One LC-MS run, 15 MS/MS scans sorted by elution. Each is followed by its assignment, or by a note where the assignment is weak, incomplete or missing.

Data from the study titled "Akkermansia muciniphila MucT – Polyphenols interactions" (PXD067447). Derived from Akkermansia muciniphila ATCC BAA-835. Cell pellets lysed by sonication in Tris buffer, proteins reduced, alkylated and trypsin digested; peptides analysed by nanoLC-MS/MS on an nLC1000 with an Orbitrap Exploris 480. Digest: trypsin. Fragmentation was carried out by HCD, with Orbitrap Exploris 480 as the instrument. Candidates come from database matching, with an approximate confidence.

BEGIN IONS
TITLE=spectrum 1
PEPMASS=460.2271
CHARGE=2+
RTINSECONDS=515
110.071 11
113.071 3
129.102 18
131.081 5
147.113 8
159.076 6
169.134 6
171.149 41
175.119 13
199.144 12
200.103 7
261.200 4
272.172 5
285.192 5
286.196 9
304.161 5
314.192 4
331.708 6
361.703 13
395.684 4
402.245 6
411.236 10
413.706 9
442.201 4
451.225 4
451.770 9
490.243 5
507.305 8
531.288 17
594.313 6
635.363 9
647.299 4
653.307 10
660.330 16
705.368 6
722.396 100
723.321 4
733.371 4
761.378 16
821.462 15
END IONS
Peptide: GTTEENIR
Certainty: almost certain
PTMs: none
Error: -1.1 ppm
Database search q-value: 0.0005
From protein: Carbamoyl phosphate synthase large chain (carB, B2URJ1)
Species: Akkermansia muciniphila
Explained peaks: 131.081 = a2; 159.076 = b2; 175.119 = y1; 402.245 = y3; 451.225 = precursor-H2O++; 531.288 = y4; 660.330 = y5; 761.378 = y6
Further peaks fit a co-eluting peptide: VVSQFRGK (2+), giving 147.113 = y1; 199.144 = b2; 507.305 = y4; 635.363 = y5; 722.396 = y6; 821.462 = y7

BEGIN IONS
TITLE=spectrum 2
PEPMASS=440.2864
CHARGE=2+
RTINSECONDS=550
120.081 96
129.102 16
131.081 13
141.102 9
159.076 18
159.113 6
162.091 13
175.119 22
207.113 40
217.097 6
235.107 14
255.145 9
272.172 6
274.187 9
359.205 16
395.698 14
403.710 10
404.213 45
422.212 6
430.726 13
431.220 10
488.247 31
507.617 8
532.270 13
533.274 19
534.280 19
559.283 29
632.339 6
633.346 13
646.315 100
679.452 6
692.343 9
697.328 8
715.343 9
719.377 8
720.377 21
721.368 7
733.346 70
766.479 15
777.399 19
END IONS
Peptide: ISYKLKK
Certainty: highly likely
PTMs: none
Error: -0.8 ppm
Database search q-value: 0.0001
From protein: beta-galactosidase (Amuc_0824, B2UQC2)
Species: Akkermansia muciniphila
Explained peaks: 129.102 = y1-H2O; 679.452 = y5; 766.479 = y6
Further peaks fit a co-eluting peptide: FSSAESPR (2+), giving 175.119 = y1; 235.107 = b2; 272.172 = y2; 359.205 = y3; 488.247 = y4; 559.283 = y5; 646.315 = y6; 733.346 = y7

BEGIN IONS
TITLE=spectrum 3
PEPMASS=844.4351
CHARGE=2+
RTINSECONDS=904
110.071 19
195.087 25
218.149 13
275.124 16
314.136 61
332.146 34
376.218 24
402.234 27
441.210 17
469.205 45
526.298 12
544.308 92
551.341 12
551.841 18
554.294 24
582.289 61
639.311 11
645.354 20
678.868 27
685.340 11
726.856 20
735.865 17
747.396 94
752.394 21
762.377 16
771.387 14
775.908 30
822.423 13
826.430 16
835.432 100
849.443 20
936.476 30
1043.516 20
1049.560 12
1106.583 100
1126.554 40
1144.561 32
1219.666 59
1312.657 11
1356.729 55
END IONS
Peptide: HGHHIGLSGFTPAGTAK
Certainty: almost certain
PTMs: none
Error: -2.0 ppm
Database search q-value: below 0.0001
From protein: Succinate CoA transferase (Amuc_0206, B2UMA1)
Species: Akkermansia muciniphila
Explained peaks: 110.071 = Imm-H; 195.087 = b2; 218.149 = y2; 275.124 = internal-HH; 314.136 = b3-H2O; 332.146 = b3; 376.218 = y4; 441.210 = a4; 469.205 = b4; 526.298 = y6-H2O; 544.308 = y6; 554.294 = a5; 582.289 = b5; 639.311 = b6; 645.354 = y7; 678.868 = y14++; 685.340 = b14++; 726.856 = b15-H2O++; 735.865 = b15++; 747.396 = y15++; 752.394 = b7; 762.377 = b16-H2O++; 771.387 = b16++; 775.908 = y16++; 835.432 = precursor-H2O++; 849.443 = y9; 936.476 = y10; 1043.516 = b10; 1049.560 = y11; 1106.583 = y12; 1126.554 = b11-H2O; 1144.561 = b11; 1219.666 = y13; 1312.657 = b13; 1356.729 = y14

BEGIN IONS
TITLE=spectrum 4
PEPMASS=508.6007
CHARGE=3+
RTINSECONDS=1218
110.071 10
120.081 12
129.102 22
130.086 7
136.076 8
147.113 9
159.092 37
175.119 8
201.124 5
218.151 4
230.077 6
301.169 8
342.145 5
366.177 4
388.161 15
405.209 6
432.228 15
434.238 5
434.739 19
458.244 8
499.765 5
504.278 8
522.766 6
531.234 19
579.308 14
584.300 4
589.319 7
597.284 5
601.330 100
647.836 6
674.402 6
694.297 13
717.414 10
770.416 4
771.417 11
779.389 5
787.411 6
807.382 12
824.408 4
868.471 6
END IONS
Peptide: RQMDYLKEELAK
Certainty: almost certain
PTMs: none
Error: -0.7 ppm
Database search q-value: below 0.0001
From protein: Peptidase M28 (Amuc_0134, B2ULT4)
Species: Akkermansia muciniphila
Explained peaks: 129.102 = y1-H2O; 130.086 = y1-NH3; 136.076 = Imm-Y; 147.113 = y1; 201.124 = y2-NH3; 218.151 = y2; 531.234 = b4; 589.319 = y5; 597.284 = b9++; 694.297 = b5; 717.414 = y6; 779.389 = a6; 807.382 = b6
Further peaks fit a co-eluting peptide: GGDWPVTER (2+), giving 175.119 = y1; 230.077 = b3; 405.209 = y3; 504.278 = y4; 601.330 = y5; 787.411 = y6

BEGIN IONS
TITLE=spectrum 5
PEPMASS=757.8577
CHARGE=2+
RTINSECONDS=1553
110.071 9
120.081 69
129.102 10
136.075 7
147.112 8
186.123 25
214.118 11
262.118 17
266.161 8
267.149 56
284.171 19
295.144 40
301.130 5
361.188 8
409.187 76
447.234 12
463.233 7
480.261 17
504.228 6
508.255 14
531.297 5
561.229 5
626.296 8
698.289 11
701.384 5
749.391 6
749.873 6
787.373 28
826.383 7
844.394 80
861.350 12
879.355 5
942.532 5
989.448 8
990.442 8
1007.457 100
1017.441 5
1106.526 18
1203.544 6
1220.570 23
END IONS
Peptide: FFNVYGPNEYHK
Certainty: almost certain
PTMs: none
Error: +1.2 ppm
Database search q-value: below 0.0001
From protein: ADP-L-glycero-D-manno-heptose-6-epimerase (hldD, B2UQ57)
Species: Akkermansia muciniphila
Explained peaks: 110.071 = Imm-H; 120.081 = Imm-F; 129.102 = y1-H2O; 136.075 = Imm-Y; 147.112 = y1; 186.123 = internal-NV-CO; 214.118 = internal-NV; 262.118 = internal-FN; 266.161 = y2-H2O; 267.149 = a2; 284.171 = y2; 295.144 = b2; 301.130 = internal-YH; 361.188 = internal-FNV; 409.187 = b3; 447.234 = y3; 480.261 = a4; 504.228 = y8++; 508.255 = b4; 787.373 = y6; 826.383 = y7-H2O; 844.394 = y7; 989.448 = y8-H2O; 1007.457 = y8; 1106.526 = y9; 1203.544 = y10-NH3; 1220.570 = y10

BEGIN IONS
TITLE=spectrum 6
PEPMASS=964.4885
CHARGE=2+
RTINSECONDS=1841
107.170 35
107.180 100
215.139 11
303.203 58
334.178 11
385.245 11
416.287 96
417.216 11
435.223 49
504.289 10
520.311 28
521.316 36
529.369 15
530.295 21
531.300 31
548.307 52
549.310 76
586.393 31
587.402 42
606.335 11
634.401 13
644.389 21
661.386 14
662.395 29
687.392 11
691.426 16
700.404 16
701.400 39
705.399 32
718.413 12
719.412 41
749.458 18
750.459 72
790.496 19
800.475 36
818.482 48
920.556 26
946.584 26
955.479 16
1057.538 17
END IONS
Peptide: ESQLGAWVSHQSSVISGR
Certainty: about even
Explained peaks: 687.392 = y7-H2O; 705.399 = y7; 955.479 = precursor-H2O++; 1057.538 = y10

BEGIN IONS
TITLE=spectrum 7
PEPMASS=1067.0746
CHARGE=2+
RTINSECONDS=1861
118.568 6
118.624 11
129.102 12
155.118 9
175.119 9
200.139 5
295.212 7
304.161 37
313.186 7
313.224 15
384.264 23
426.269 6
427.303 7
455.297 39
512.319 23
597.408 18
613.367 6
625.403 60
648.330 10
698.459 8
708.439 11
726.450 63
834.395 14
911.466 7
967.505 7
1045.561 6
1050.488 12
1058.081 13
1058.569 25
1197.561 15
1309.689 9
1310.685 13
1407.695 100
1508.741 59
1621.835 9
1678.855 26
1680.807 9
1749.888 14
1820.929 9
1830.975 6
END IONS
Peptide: KAIAAGITPIFCIGETKDER
Certainty: almost certain
PTMs: none
Error: +2.2 ppm
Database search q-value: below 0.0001
From protein: Triosephosphate isomerase (tpiA, B2UP29)
Species: Akkermansia muciniphila
Explained peaks: 175.119 = y1; 200.139 = b2; 295.212 = b3-H2O; 304.161 = y2; 313.186 = internal-IAAG; 313.224 = b3; 384.264 = b4; 427.303 = a5; 455.297 = b5; 512.319 = b6; 597.408 = a7; 625.403 = b7; 648.330 = y5; 698.459 = a8; 708.439 = b8-H2O; 726.450 = b8; 834.395 = y7; 967.505 = y18++; 1050.488 = y9; 1058.569 = precursor-NH3++; 1197.561 = y10; 1407.695 = y12; 1508.741 = y13; 1621.835 = y14; 1678.855 = y15; 1749.888 = y16; 1820.929 = y17

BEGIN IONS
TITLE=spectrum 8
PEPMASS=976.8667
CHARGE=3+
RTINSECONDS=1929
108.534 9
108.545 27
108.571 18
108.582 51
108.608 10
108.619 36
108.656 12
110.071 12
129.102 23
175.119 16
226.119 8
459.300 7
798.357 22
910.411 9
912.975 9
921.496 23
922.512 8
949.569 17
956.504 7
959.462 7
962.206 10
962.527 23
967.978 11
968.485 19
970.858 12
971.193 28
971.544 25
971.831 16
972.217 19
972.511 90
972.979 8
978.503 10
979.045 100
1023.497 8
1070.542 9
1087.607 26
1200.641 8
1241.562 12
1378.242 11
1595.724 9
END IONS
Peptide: LGTQLSTRDPIRFLNEPVGSTSTLVAR
Certainty: less likely
Alternative assignments: LGTQISTRDPIRFLNEPVGSTSTLVAR (less likely)
I/L variants: identical fragment masses.
Explained peaks for the leading candidate: 175.119 = y1; 912.975 = b16-NH3++; 921.496 = b16++; 970.858 = precursor-H2O+++; 971.193 = precursor-NH3+++; 972.511 = b9; 979.045 = y18++; 1087.607 = y11

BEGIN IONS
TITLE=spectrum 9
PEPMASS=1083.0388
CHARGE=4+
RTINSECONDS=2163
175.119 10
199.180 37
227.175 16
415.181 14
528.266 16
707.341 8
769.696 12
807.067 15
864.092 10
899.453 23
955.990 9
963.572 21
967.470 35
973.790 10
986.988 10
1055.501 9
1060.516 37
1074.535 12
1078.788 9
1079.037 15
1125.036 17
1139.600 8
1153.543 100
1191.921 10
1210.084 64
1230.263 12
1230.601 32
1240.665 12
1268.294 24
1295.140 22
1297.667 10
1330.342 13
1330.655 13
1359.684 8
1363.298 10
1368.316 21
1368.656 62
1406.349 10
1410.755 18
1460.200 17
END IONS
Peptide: ILDDAIDNRLTGIGGSEGILGEWGAENSKNRYEGMITAHR
Certainty: highly likely
PTMs: none
Error: +0.4 ppm
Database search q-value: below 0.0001
From protein: Glycosyl transferase family 51 (Amuc_2122, B2UPQ3)
Species: Akkermansia muciniphila
Explained peaks: 175.119 = y1; 199.180 = a2; 227.175 = b2; 415.181 = internal-LDDA; 528.266 = b5; 707.341 = y18+++; 807.067 = y21+++; 899.453 = b18++; 955.990 = b19++; 967.470 = y17++; 973.790 = y27+++; 1060.516 = y18++; 1078.788 = precursor-NH3++++; 1079.037 = precursor-NH3++++ M+1; 1125.036 = y19++; 1139.600 = b10; 1153.543 = y20++; 1191.921 = y33+++; 1210.084 = y21++; 1230.263 = y34+++; 1230.601 = y34+++ M+1; 1240.665 = b11; 1295.140 = y23++; 1297.667 = b12; 1330.655 = y11-NH3; 1368.316 = y38+++; 1368.656 = y38+++ M+1; 1410.755 = b13; 1460.200 = y27++

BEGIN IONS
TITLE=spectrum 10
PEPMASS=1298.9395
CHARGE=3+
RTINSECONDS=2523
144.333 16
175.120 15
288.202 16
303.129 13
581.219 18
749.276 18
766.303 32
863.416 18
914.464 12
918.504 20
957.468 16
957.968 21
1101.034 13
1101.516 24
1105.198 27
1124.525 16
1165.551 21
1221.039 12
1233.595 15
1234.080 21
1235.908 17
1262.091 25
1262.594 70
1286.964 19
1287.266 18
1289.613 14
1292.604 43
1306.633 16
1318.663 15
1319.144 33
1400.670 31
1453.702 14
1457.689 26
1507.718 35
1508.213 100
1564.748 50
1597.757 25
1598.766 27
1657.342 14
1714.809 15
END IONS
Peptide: TSNYDNAITNYLGHQSAESTKGSFCICAPLYQELR
Certainty: about even
Explained peaks: 175.120 = y1; 288.202 = y2; 303.129 = b3; 581.219 = b5; 749.276 = b7-NH3; 766.303 = b7; 918.504 = y7

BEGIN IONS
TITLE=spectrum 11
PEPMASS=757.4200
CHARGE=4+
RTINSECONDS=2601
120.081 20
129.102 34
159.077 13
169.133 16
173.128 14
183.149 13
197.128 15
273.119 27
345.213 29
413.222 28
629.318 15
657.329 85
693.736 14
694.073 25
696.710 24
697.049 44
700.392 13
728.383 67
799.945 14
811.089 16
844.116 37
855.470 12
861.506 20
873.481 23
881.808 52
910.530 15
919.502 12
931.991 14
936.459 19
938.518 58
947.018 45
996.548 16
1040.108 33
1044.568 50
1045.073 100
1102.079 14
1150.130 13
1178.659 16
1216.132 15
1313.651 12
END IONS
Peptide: QRTWGVPLPVFFDENGKAVLDAALVRK
Certainty: highly likely
PTMs: none
Error: +0.2 ppm
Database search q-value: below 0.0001
From protein: Isoleucine--tRNA ligase (ileS, B2UM84)
Species: Akkermansia muciniphila
Explained peaks: 120.081 = Imm-F; 129.102 = y1-H2O; 169.133 = internal-VP-CO; 197.128 = internal-VP; 413.222 = b7++; 629.318 = b5; 697.049 = y19+++; 700.392 = a6; 728.383 = b6; 799.945 = y15++; 873.481 = y16++; 910.530 = a8; 938.518 = b8; 947.018 = y17++; 996.548 = y18++; 1045.073 = y19++

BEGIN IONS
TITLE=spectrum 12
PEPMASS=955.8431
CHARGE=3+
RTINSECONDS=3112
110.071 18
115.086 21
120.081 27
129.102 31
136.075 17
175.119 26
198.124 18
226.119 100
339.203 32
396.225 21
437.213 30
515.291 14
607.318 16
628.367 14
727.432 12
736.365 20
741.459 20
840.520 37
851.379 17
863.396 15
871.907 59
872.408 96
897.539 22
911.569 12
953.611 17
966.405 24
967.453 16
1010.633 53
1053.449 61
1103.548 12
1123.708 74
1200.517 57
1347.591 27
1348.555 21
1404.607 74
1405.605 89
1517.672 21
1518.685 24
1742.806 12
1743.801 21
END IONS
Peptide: ILDKSALVLGLPQLGFFSDDEAVFDR
Certainty: almost certain
PTMs: none
Error: +4.0 ppm
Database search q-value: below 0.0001
From protein: Type II secretion system protein E (Amuc_1586, B2ULL9)
Species: Akkermansia muciniphila
Explained peaks: 120.081 = Imm-F; 175.119 = y1; 198.124 = internal-PQ-CO; 226.119 = internal-PQ; 339.203 = internal-LPQ; 396.225 = internal-GLPQ; 437.213 = y3; 607.318 = y5; 628.367 = b6; 736.365 = y6; 741.459 = b7; 840.520 = b8; 851.379 = y7; 863.396 = y15-NH3++; 871.907 = y15++; 872.408 = y15++ M+1; 953.611 = b9; 966.405 = y8; 1010.633 = b10; 1053.449 = y9; 1123.708 = b11; 1200.517 = y10; 1347.591 = y11; 1404.607 = y12; 1405.605 = y12 M+1; 1517.672 = y13; 1518.685 = y13 M+1; 1742.806 = y15; 1743.801 = y15 M+1

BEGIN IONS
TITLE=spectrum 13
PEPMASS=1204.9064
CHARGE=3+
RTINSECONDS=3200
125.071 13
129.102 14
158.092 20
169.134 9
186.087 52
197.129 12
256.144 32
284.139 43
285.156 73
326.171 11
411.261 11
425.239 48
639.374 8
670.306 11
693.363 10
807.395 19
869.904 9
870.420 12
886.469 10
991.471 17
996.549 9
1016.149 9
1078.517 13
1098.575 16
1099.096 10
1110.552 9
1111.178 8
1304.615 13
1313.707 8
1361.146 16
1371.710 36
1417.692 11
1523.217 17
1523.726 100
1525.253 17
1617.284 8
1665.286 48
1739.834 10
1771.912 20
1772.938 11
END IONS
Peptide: NAVPWPDILADYSLMSTPGKGWSAAWQSYSGEK
Certainty: about even
Explained peaks: 129.102 = y1-H2O; 158.092 = a2; 186.087 = b2; 285.156 = b3; 326.171 = internal-PDI; 670.306 = y6; 869.904 = y16++; 1523.217 = y28++

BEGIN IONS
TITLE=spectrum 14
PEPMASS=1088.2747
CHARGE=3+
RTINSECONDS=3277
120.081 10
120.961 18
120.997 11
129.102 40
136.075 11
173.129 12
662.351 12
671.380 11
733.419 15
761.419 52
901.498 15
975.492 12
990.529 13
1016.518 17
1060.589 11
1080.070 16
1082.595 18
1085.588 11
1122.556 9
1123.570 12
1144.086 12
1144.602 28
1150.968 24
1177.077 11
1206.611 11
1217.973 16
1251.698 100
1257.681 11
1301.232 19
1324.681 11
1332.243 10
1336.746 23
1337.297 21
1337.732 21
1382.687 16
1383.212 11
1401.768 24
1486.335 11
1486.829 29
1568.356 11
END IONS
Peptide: KYGLEAVPLTVLYLEGMKLKDMVGGITAPR
Certainty: highly likely
PTMs: none
Error: +4.7 ppm
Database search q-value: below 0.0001
From protein: Thioredoxin domain (Amuc_1967, B2UNR4)
Species: Akkermansia muciniphila
Explained peaks: 136.075 = Imm-Y; 662.351 = b6; 671.380 = y7; 733.419 = a7; 761.419 = b7; 901.498 = y9; 1016.518 = y10; 1082.595 = precursor-NH3+++; 1144.602 = y11; 1251.698 = y23++; 1257.681 = y12; 1301.232 = y24++; 1336.746 = y25++; 1401.768 = b26-NH3++; 1486.335 = y28++; 1486.829 = y28++ M+1

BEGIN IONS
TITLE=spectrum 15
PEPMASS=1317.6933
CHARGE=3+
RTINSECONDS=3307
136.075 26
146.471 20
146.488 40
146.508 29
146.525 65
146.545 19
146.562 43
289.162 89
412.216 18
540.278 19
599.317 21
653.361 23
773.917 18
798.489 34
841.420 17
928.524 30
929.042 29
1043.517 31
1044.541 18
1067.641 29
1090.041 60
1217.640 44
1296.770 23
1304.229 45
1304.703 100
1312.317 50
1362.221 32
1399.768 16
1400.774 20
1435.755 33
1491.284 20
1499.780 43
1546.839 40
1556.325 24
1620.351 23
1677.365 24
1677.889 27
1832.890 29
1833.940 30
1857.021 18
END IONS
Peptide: MGIPTVNGAIQFDPTYIYNPLVFCGTAGVIPRGDILK
Certainty: highly likely
PTMs: none
Error: +2.7 ppm
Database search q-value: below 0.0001
From protein: Phosphoribosylformylglycinamidine synthase subunit PurL (purL, B2UP02)
Species: Akkermansia muciniphila
Explained peaks: 136.075 = Imm-Y; 412.216 = internal-PTVN; 540.278 = internal-PTVNGA; 599.317 = b6; 773.917 = y15++; 798.489 = y7; 841.420 = b9; 928.524 = y18++; 1067.641 = y10; 1296.770 = y13; 1304.229 = y24++; 1399.768 = y14; 1400.774 = y14 M+1; 1546.839 = y15